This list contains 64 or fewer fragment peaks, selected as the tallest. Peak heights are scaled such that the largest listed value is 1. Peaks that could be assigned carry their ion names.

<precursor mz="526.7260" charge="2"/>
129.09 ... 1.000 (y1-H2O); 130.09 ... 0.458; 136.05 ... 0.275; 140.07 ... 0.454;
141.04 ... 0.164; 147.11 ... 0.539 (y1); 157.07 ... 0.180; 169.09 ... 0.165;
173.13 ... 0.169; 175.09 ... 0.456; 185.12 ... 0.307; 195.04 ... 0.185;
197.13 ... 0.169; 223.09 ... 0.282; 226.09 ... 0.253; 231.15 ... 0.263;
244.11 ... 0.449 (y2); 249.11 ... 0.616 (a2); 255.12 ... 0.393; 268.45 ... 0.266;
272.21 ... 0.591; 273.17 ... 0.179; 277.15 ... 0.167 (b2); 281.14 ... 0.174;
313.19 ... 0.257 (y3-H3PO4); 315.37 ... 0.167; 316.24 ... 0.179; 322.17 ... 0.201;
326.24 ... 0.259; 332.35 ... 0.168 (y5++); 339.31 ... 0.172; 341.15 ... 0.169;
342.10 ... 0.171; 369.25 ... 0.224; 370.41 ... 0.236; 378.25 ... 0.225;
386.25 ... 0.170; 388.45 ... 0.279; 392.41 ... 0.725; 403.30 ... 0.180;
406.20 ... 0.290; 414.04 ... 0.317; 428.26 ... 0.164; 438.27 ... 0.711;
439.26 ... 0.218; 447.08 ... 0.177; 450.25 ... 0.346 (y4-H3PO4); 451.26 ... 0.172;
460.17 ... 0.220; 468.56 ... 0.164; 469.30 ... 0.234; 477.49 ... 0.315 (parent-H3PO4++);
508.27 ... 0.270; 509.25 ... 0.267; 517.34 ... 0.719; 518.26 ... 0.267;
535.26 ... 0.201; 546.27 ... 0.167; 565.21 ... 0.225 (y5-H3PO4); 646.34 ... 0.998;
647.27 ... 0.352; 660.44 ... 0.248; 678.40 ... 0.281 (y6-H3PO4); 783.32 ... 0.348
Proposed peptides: {"EFIDHS(+79.97)PK": 0.99}
Modifications: phosphorylation on S6
Formula: C44H66N11O17P
Error: -0.1 ppm
Explained intensity: 22%
Backbone bonds with an ion: 4 of 7
Protein match: NADH dehydrogenase [ubiquinone] 1 beta subcomplex subunit 5, mitochondrial (Ndufb5, Q9CQH3)
Protein positions: 177-184

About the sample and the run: The biological source of the sample is Mus musculus. Measurements were performed with Orbitrap Fusion Lumos as the instrument. The fragment scans are low resolution (about ±0.5 m/z).